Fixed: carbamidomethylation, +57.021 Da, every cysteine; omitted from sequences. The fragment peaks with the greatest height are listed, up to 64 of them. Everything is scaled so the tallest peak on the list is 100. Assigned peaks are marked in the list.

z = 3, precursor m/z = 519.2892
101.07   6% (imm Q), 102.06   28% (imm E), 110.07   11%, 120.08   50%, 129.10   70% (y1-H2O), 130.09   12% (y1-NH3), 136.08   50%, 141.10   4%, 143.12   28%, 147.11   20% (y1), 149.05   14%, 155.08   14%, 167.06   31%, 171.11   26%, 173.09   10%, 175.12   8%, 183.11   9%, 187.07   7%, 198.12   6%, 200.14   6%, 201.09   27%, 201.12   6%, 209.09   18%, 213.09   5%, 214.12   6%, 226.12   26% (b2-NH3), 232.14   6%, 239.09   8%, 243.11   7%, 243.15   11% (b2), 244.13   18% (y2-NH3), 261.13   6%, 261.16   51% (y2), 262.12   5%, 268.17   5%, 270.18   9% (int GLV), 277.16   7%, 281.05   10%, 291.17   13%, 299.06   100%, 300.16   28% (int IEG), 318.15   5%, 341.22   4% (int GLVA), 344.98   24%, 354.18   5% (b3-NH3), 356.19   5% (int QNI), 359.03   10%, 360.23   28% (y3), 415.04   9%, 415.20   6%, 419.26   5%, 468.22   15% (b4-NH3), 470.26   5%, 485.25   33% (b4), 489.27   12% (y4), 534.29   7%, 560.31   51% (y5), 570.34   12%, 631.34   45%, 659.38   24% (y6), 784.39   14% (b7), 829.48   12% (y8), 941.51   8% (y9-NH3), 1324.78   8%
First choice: NKQNIEGLVAEVNK [99%]
PTMs: none; Precursor mass error: +5.9 ppm; Intensity explained: 44%; Cleavages seen: 10 of 13; Precursor neutral mass: 1554.846 Da

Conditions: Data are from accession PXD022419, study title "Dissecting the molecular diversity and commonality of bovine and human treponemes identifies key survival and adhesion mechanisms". Experimental condition: organism: Treponema sp. T19; material: cell pellet. Proteolysis: trypsin. Analysis was carried out on Q Exactive.